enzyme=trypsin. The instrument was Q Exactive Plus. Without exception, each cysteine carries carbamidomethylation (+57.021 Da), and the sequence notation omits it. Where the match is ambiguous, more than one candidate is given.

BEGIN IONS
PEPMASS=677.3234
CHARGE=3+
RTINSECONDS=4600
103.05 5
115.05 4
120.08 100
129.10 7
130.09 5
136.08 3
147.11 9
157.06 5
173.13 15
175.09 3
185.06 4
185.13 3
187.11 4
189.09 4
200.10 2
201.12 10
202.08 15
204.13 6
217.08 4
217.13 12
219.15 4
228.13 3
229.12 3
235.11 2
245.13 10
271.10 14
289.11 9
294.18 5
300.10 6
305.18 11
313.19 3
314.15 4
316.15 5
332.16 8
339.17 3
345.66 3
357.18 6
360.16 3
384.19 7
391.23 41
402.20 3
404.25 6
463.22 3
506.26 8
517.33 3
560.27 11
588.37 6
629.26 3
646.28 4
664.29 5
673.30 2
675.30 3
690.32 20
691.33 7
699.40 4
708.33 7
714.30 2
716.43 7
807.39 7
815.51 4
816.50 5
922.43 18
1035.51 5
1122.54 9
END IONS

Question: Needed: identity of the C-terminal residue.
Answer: Lysine, symbol K.

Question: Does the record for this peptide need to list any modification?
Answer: Yes, oxidation on W13.

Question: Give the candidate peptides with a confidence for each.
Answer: {"SNSIFDPFSLDVW[Oxidation]DPFK": "fairly confident, 90%"}

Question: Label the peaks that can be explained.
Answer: [(147.11, "y1"), (294.18, "y2"), (391.23, "y3"), (506.26, "y4"), (708.33, "y5"), (807.39, "y6"), (922.43, "y7"), (1035.51, "y8"), (1122.54, "y9"), (202.08, "b2"), (289.11, "b3"), (402.20, "b4"), (664.29, "b6"), (129.10, "y1-H2O"), (130.09, "y1-NH3"), (690.32, "y5-H2O"), (345.66, "y5-H2O++"), (185.06, "b2-NH3"), (271.10, "b3-H2O"), (384.19, "b4-H2O"), (646.28, "b6-H2O"), (173.13, "SI-CO internal"), (201.12, "SI internal"), (217.13, "PF-CO internal"), (229.12, "LD internal"), (235.11, "FS internal"), (245.13, "PF internal"), (314.15, "PFS-H2O internal"), (332.16, "PFS internal"), (360.16, "FDP internal"), (463.22, "SIFD internal"), (560.27, "PFSLD internal"), (120.08, "immonium F")]

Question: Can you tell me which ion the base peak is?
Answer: mz=120.08; ion=immonium F; description=the immonium ion of phenylalanine

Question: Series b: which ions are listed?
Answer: b2, b3, b4 and b6.

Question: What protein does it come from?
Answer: 17.8 kDa class I heat shock protein (HSP17.8, Q9LNW0), residues 14 to 30.